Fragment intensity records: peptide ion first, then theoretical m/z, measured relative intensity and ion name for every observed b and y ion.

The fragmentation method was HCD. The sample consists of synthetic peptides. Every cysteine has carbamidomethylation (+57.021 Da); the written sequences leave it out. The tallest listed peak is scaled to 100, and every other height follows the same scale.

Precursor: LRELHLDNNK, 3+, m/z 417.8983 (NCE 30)
1) 147.11; 23 = y1
2) 261.16; 13 = y2
3) 270.19; 7 = b2
4) 325.19; 100 = b5^2
5) 370.69; 19 = y6^2
6) 375.20; 24 = y3
7) 381.73; 19 = b6^2
8) 399.24; 47 = b3
9) 427.23; 10 = y7^2
10) 439.25; 81 = b7^2
11) 490.23; 47 = y4
12) 491.75; 4 = y8^2
13) 496.27; 56 = b8^2
14) 512.32; 89 = b4
15) 553.29; 24 = b9^2
16) 569.80; 3 = y9^2
17) 603.31; 59 = y5
18) 649.38; 77 = b5
19) 740.37; 3 = y6
20) 762.46; 6 = b6
21) 877.49; 4 = b7

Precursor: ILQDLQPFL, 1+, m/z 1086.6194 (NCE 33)
1) 227.18; 23 = b2
2) 279.17; 29 = y2
3) 355.23; 28 = b3
4) 376.22; 31 = y3
5) 470.26; 100 = b4
6) 504.28; 5 = y4
7) 583.34; 23 = b5
8) 711.40; 9 = b6

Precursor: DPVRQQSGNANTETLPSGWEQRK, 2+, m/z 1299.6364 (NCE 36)
1) 431.27; 11 = y3
2) 468.26; 2 = b4
3) 987.50; 6 = y8
4) 1193.60; 2 = y21^2
5) 1201.63; 3 = y10
6) 1226.58; 3 = b22^2
7) 1242.12; 100 = y22^2

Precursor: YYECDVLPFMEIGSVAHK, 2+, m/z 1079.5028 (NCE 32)
1) 147.11; 1 = y1
2) 284.17; 10 = y2
3) 327.13; 20 = b2
4) 355.21; 10 = y3
5) 454.28; 5 = y4
6) 456.18; 12 = b3
7) 541.31; 4 = y5
8) 598.33; 18 = y6
9) 608.31; 2 = y11^2
10) 616.21; 3 = b4
11) 711.41; 11 = y7
12) 731.23; 13 = b5
13) 830.30; 8 = b6
14) 840.46; 7 = y8
15) 943.39; 4 = b7
16) 971.50; 8 = y9
17) 1118.57; 6 = y10
18) 1215.62; 100 = y11
19) 1328.70; 25 = y12
20) 1427.77; 6 = y13
21) 1542.80; 4 = y14
22) 1702.83; 3 = y15
23) 1831.87; 2 = y16

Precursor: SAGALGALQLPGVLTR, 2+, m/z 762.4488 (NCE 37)
1) 159.08; 10 = b2
2) 175.12; 11 = y1
3) 216.10; 46 = b3
4) 276.17; 4 = y2
5) 287.14; 29 = b4
6) 389.25; 8 = y3
7) 400.22; 5 = b5
8) 457.24; 3 = b6
9) 488.32; 2 = y4
10) 528.28; 5 = b7
11) 545.34; 4 = y5
12) 641.36; 3 = b8
13) 642.39; 88 = y6
14) 755.48; 35 = y7
15) 883.54; 52 = y8
16) 996.62; 50 = y9
17) 1067.66; 26 = y10
18) 1124.68; 100 = y11
19) 1237.76; 26 = y12
20) 1365.82; 2 = y14

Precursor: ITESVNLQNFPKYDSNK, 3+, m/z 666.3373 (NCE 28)
1) 147.11; 9 = y1
2) 215.14; 61 = b2
3) 261.16; 5 = y2
4) 344.18; 3 = b3
5) 348.19; 31 = y3
6) 426.22; 5 = y7^2
7) 431.21; 3 = b4
8) 463.21; 17 = y4
9) 499.75; 3 = y8^2
10) 556.77; 4 = y9^2
11) 620.80; 15 = y10^2
12) 626.28; 18 = y5
13) 644.33; 5 = b6
14) 677.34; 23 = y11^2
15) 734.36; 78 = y12^2
16) 754.37; 5 = y6
17) 783.90; 32 = y13^2
18) 827.42; 91 = y14^2
19) 851.43; 63 = y7
20) 891.94; 100 = y15^2
21) 942.46; 73 = y16^2
22) 998.49; 18 = y8
23) 1112.54; 27 = y9
24) 1240.60; 18 = y10
25) 1353.68; 7 = y11
26) 1467.72; 8 = y12

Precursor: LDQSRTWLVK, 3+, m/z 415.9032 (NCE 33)
1) 147.11; 100 = y1
2) 229.12; 13 = b2
3) 246.18; 41 = y2
4) 359.27; 7 = y3
5) 444.21; 5 = b4
6) 445.27; 11 = y7^2
7) 509.30; 27 = y8^2
8) 545.34; 3 = y4
9) 566.81; 65 = y9^2
10) 600.31; 2 = b5
11) 646.39; 3 = y5
12) 701.36; 2 = b6
13) 802.49; 1 = y6
14) 887.44; 83 = b7
15) 889.53; 9 = y7
16) 1000.52; 2 = b8

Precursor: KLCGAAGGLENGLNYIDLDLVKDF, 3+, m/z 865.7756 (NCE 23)
1) 166.09; 21 = y1
2) 242.19; 4 = b2
3) 281.11; 30 = y2
4) 402.22; 3 = b3
5) 409.21; 100 = y3
6) 414.72; 3 = b9^2
7) 479.24; 4 = b10^2
8) 508.28; 28 = y4
9) 530.28; 9 = b5
10) 536.27; 5 = b11^2
11) 539.29; 4 = y9^2
12) 564.78; 32 = b12^2
13) 601.31; 14 = b6
14) 620.83; 5 = y10^2
15) 621.36; 22 = y5
16) 658.33; 5 = b7
17) 677.85; 6 = y11^2
18) 678.34; 23 = b14^2
19) 715.36; 15 = b8
20) 736.39; 32 = y6
21) 759.87; 48 = b15^2
22) 816.41; 12 = b16^2
23) 828.44; 25 = b9
24) 849.47; 16 = y7
25) 873.93; 15 = b17^2
26) 930.47; 7 = b18^2
27) 957.48; 29 = b10
28) 964.50; 63 = y8
29) 987.98; 23 = b19^2
30) 1044.53; 13 = b20^2
31) 1071.53; 7 = b11
32) 1077.58; 41 = y9
33) 1094.06; 11 = b21^2
34) 1128.55; 11 = b12
35) 1215.62; 13 = b23^2
36) 1240.65; 18 = y10
37) 1241.63; 14 = b13
38) 1354.69; 15 = y11
39) 1355.67; 11 = b14

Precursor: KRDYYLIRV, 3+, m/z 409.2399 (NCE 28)
1) 118.09; 4 = y1
2) 194.14; 2 = y3^2
3) 200.62; 9 = b3^2
4) 250.68; 5 = y4^2
5) 274.19; 10 = y2
6) 282.15; 6 = b4^2
7) 363.68; 9 = b5^2
8) 387.27; 87 = y3
9) 400.23; 13 = b3
10) 420.22; 2 = b6^2
11) 500.36; 100 = y4
12) 549.31; 7 = y8^2
13) 554.82; 1 = b8^2
14) 563.29; 11 = b4
15) 663.42; 18 = y5
16) 726.36; 10 = b5
17) 826.48; 8 = y6
18) 839.44; 2 = b6

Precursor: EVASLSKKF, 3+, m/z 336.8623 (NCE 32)
1) 166.09; 38 = y1
2) 255.16; 6 = y4^2
3) 294.18; 94 = y2
4) 311.70; 34 = y5^2
5) 355.22; 44 = y6^2
6) 390.73; 22 = y7^2
7) 422.28; 25 = y3
8) 509.31; 100 = y4
9) 622.39; 28 = y5
10) 709.42; 22 = y6

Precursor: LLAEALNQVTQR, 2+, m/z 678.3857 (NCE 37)
1) 175.12; 25 = y1
2) 227.18; 72 = b2
3) 298.21; 21 = b3
4) 303.18; 11 = y2
5) 404.23; 33 = y3
6) 427.26; 6 = b4
7) 498.29; 6 = b5
8) 503.29; 23 = y4
9) 631.35; 25 = y5
10) 745.40; 78 = y6
11) 858.48; 60 = y7
12) 929.52; 74 = y8
13) 1058.56; 46 = y9
14) 1129.60; 100 = y10
15) 1242.68; 7 = y11